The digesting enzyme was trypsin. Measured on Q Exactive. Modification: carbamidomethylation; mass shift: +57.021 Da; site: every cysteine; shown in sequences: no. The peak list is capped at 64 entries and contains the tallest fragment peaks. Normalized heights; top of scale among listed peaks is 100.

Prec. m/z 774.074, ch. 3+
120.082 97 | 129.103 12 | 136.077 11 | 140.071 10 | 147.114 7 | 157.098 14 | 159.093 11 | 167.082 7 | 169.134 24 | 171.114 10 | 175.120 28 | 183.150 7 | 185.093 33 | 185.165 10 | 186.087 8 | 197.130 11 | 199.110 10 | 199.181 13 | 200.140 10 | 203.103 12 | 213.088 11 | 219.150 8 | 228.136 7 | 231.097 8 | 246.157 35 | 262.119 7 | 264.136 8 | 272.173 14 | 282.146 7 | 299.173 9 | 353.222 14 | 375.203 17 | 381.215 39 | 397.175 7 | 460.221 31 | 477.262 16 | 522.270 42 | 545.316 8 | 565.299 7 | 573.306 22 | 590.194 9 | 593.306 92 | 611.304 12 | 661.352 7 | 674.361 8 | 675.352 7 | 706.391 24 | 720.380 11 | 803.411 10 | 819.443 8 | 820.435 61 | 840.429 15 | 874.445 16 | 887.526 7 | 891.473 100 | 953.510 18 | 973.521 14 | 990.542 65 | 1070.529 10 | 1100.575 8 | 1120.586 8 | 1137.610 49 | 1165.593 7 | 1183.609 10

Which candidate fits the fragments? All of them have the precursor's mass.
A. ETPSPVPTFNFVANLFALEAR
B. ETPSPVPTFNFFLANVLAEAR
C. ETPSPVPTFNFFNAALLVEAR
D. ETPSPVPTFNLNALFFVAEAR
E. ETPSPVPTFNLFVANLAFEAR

E

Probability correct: 99%
Fragment ions: 175.120 y1, 246.157 y2, 375.203 y3, 522.270 y4, 593.306 y5, 706.391 y6, 820.435 y7, 891.473 y8, 990.542 y9, 1137.610 y10, 231.097 b2, 611.304 b6, 1070.529 b10, 1183.609 b11, 803.411 y7-NH3, 874.445 y8-NH3, 973.521 y9-NH3, 1120.586 y10-NH3, 674.361 y12-NH3²⁺, 213.088 b2-H2O, 397.175 b4-H2O, 1165.593 b11-H2O, 203.103 a2, 157.098 int. PS-CO, 167.082 int. PS-H2O, 169.134 int. PV-CO, 171.114 int. VA, 185.093 int. PS, 186.087 int. AN, 197.130 int. PV, 199.110 int. TP, 200.140 int. NL-CO, 228.136 int. NL, 262.119 int. FN, 264.136 int. PSP-H2O, 282.146 int. PSP, 299.173 int. ANL, 381.215 int. PSPV, 460.221 int. PTFN, 573.306 int. PTFNL, 720.380 int. PTFNLF, 120.082 immonium F